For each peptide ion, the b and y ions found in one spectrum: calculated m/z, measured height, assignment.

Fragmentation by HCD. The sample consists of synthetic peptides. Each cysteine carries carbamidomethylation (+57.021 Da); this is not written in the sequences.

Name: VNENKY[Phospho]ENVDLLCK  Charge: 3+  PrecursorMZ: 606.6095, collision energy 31
147.11 = 19 [y1], 214.12 = 31 [b2], 307.14 = 85 [y2], 343.16 = 5 [b3], 420.23 = 36 [y3], 479.19 = 4 [b7^2], 533.31 = 39 [y4], 536.21 = 10 [b8^2],
585.74 = 5 [b9^2], 643.26 = 4 [b10^2], 648.34 = 100 [y5], 681.31 = 14 [y10^2], 738.33 = 25 [y11^2], 747.41 = 22 [y6], 802.85 = 13 [y12^2], 859.88 = 43 [y13^2],
861.45 = 17 [y7], 957.37 = 14 [b7], 990.49 = 11 [y8], 1071.41 = 21 [b8], 1233.52 = 15 [y9]

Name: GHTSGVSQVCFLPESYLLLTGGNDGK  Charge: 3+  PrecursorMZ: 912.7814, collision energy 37
147.11 = 9 [y1], 195.09 = 19 [b2], 204.13 = 39 [y2], 313.65 = 3 [b7^2], 319.16 = 24 [y3], 377.68 = 5 [b8^2], 383.17 = 3 [b4], 427.21 = 8 [b9^2],
433.20 = 16 [y4], 440.19 = 11 [b5], 490.23 = 28 [y5], 507.23 = 4 [b10^2], 539.26 = 45 [b6], 547.25 = 86 [y6], 580.76 = 2 [b11^2], 626.29 = 14 [b7],
648.29 = 100 [y7], 732.37 = 2 [y14^2], 754.35 = 36 [b8], 761.38 = 62 [y8], 853.42 = 35 [b9], 874.46 = 41 [y9], 942.46 = 2 [y17^2], 987.55 = 18 [y10],
1013.45 = 17 [b10], 1150.61 = 6 [y11], 1160.52 = 17 [b11], 1237.64 = 10 [y12], 1273.60 = 24 [b12], 1366.68 = 2 [y13], 1463.74 = 18 [y14]

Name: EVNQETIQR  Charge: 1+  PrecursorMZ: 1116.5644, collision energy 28
175.12 = 80 [y1], 303.18 = 18 [y2], 416.26 = 19 [y3], 471.22 = 15 [b4], 517.31 = 100 [y4], 600.26 = 31 [b5], 646.35 = 14 [y5], 701.31 = 41 [b6],
774.41 = 19 [y6], 814.39 = 33 [b7], 888.45 = 11 [y7], 942.45 = 23 [b8], 987.52 = 93 [y8]

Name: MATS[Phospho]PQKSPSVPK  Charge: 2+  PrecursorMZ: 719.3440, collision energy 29
147.11 = 5 [y1], 203.08 = 3 [b2], 244.17 = 100 [y2], 343.23 = 3 [y3], 430.27 = 1 [y4], 471.13 = 1 [b4], 484.28 = 6 [y9^2], 527.32 = 9 [y5],
548.23 = 1 [b10^2], 567.78 = 3 [y10^2], 614.35 = 10 [y6], 618.31 = 5 [y11^2], 653.82 = 4 [y12^2], 696.24 = 2 [b6], 742.45 = 5 [y7], 824.34 = 5 [b7],
911.37 = 8 [b8], 967.56 = 11 [y9], 1095.45 = 3 [b10], 1194.52 = 26 [b11]

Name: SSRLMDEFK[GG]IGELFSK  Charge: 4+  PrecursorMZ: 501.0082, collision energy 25
147.11 = 12 [y1], 191.11 = 4 [y3^2], 222.63 = 4 [b4^2], 234.14 = 22 [y2], 247.65 = 8 [y4^2], 331.17 = 4 [b3], 345.67 = 19 [b6^2], 381.21 = 48 [y3],
397.23 = 8 [y7^2], 403.53 = 7 [b9^3], 410.19 = 15 [b7^2], 444.26 = 19 [b4], 483.72 = 7 [b8^2], 494.30 = 31 [y4], 518.30 = 24 [y8^2], 575.30 = 21 [b5],
591.83 = 51 [y9^2], 604.79 = 32 [b9^2], 623.34 = 18 [y5], 638.66 = 14 [y15^3], 656.35 = 13 [y10^2], 661.33 = 13 [b10^2], 680.36 = 100 [y6], 689.84 = 6 [b11^2],
690.32 = 26 [b6], 713.86 = 39 [y11^2], 754.36 = 18 [b12^2], 793.45 = 36 [y7], 810.91 = 8 [b13^2], 819.37 = 32 [b7], 966.43 = 14 [b8]

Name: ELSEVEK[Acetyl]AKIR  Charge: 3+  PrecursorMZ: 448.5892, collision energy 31
175.12 = 17 [y1], 243.13 = 4 [b2], 288.20 = 14 [y2], 329.22 = 26 [y5^2], 393.75 = 33 [y6^2], 416.30 = 15 [y3], 443.28 = 100 [y7^2], 487.34 = 31 [y4],
507.80 = 23 [y8^2], 551.32 = 56 [y9^2], 657.44 = 38 [y5], 786.48 = 48 [y6], 885.55 = 24 [y7]

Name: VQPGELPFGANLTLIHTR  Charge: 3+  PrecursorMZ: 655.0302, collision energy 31
175.12 = 6 [y1], 228.13 = 79 [b2], 263.66 = 1 [y4^2], 276.17 = 12 [y2], 320.20 = 2 [y5^2], 370.72 = 5 [y6^2], 413.23 = 33 [y3], 484.29 = 1 [y8^2],
519.81 = 1 [y9^2], 526.31 = 28 [y4], 548.32 = 5 [y10^2], 621.85 = 5 [y11^2], 624.34 = 2 [b6], 639.39 = 24 [y5], 670.38 = 100 [y12^2], 726.92 = 18 [y13^2],
740.44 = 41 [y6], 791.44 = 2 [y14^2], 819.95 = 5 [y15^2], 853.53 = 12 [y7], 868.48 = 95 [y16^2], 967.57 = 19 [y8], 996.51 = 5 [b10], 1038.61 = 8 [y9],
1095.63 = 26 [y10], 1242.70 = 12 [y11], 1339.75 = 71 [y12]

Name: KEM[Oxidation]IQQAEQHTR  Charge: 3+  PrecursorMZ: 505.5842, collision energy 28
175.12 = 21 [y1], 207.12 = 14 [y3^2], 258.14 = 7 [b2], 271.15 = 10 [y4^2], 276.17 = 28 [y2], 323.67 = 28 [b5^2], 335.67 = 14 [y5^2], 371.19 = 21 [y6^2],
387.69 = 31 [b6^2], 405.18 = 14 [b3], 413.23 = 52 [y3], 423.21 = 17 [b7^2], 435.21 = 14 [y7^2], 487.73 = 7 [b8^2], 499.24 = 31 [y8^2], 518.26 = 38 [b4],
541.28 = 86 [y4], 555.79 = 14 [y9^2], 620.29 = 10 [b10^2], 629.30 = 31 [y10^2], 646.32 = 41 [b5], 670.33 = 100 [y5], 693.83 = 52 [y11^2], 741.36 = 62 [y6],
774.38 = 34 [b6], 845.42 = 21 [b7], 869.42 = 28 [y7], 974.46 = 14 [b8], 1102.52 = 7 [b9]

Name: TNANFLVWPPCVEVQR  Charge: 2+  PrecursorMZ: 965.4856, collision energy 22
401.18 = 2 [b4], 531.29 = 1 [y4], 548.25 = 5 [b5], 661.33 = 6 [b6], 760.40 = 16 [b7], 887.44 = 4 [y7], 946.48 = 22 [b8], 984.49 = 100 [y8],
1043.53 = 2 [b9], 1170.57 = 47 [y9], 1269.64 = 14 [y10], 1382.72 = 6 [y11]

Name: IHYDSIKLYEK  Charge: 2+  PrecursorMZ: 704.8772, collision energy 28
147.11 = 8 [y1], 251.15 = 85 [b2], 276.16 = 8 [y2], 414.21 = 20 [b3], 439.22 = 11 [y3], 529.24 = 6 [b4], 552.30 = 8 [y4], 579.81 = 2 [y9^2],
631.82 = 2 [b10^2], 648.34 = 100 [y10^2], 680.40 = 7 [y5], 729.36 = 3 [b6], 793.48 = 2 [y6], 857.45 = 3 [b7], 880.51 = 9 [y7], 970.54 = 3 [b8],
995.54 = 22 [y8], 1158.60 = 90 [y9], 1262.64 = 3 [b10]

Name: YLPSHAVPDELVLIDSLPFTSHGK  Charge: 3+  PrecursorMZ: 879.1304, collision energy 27
147.11 = 1 [y1], 204.13 = 5 [y2], 277.15 = 7 [b2], 341.19 = 6 [y3], 387.20 = 8 [y7^2], 428.23 = 5 [y4], 487.26 = 3 [y9^2], 529.27 = 6 [y5],
544.77 = 2 [y10^2], 555.27 = 16 [b10^2], 601.31 = 7 [y11^2], 611.81 = 45 [b11^2], 657.86 = 9 [y12^2], 661.34 = 53 [b12^2], 669.34 = 5 [b6], 676.34 = 3 [y6],
707.39 = 4 [y13^2], 717.89 = 28 [b13^2], 768.40 = 29 [b7], 773.39 = 100 [y7], 831.94 = 2 [b15^2], 875.46 = 5 [b16^2], 886.48 = 11 [y8], 934.49 = 4 [y17^2],
973.51 = 22 [y9], 984.03 = 1 [y18^2], 1019.55 = 3 [y19^2], 1088.08 = 2 [y20^2], 1088.54 = 55 [y10], 1109.53 = 15 [b10], 1131.59 = 1 [y21^2], 1180.12 = 6 [y22^2],
1201.62 = 31 [y11], 1222.61 = 23 [b11], 1314.71 = 17 [y12], 1321.68 = 22 [b12], 1413.77 = 3 [y13], 1434.76 = 10 [b13]